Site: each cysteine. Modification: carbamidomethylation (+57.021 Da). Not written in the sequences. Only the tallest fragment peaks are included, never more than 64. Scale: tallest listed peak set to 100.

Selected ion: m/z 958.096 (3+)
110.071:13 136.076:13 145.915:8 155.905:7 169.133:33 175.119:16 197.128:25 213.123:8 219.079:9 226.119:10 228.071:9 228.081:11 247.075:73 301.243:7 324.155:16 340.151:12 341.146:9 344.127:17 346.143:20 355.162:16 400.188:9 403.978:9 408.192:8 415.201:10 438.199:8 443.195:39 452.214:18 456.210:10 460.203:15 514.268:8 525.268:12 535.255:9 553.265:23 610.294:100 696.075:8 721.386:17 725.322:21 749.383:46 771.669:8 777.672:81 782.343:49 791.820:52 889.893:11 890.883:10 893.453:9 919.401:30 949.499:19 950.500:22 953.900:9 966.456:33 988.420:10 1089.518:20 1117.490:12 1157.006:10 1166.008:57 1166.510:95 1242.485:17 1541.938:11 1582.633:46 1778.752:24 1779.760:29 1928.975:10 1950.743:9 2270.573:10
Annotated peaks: 175.12 (y1 +R), 610.29 (y5), 725.32 (y6 +N[+0.9840]), 782.34 (y7 +G), 919.40 (y8 +H), 460.20 (y8^2+), 1242.49 (y10 +CY), 1582.63 (y13 +PQD), 791.82 (y13^2+), 1778.75 (y15 +PV), 1117.49 (y19^2+), 1166.01 (y20^2+ +P), 247.08 (b2 +MD), 346.14 (b3 +V), 443.20 (b4 +P), 408.19 (y3-NH3), 1157.01 (y20-H2O^2+), 219.08 (a2), 415.20 (a4), 169.13 (internal VP-CO), 197.13 (internal VP), 226.12 (internal PQ), 324.16 (internal PPE), 341.15 (internal PQD), 355.16 (internal PEQ), 452.21 (internal PPEQ), 456.21 (internal PEQT), 553.27 (internal PPEQT), 110.07 (imm H), 136.08 (imm Y), 1166.51 (y20^2+ iso1), 1779.76 (y15 iso1)
Putative IDs:
1) MDVPVPPEQTPVPQDCYHGN[+0.9840]GQSYR | near certain
Molecular formula: C123H182N34O42S2 | Theoretical neutral mass: 2871.2592 Da | Explained intensity: 66% | Bond coverage: 13 of 24 | Observed mass: 2871.266 Da | Order not fixed by the main ion series: M1-D2, P7-T10, P11-V12, P13-D15, C16-Y17, G21-Y24

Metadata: Enzymatic digestion was performed using trypsin. The instrument was Q Exactive.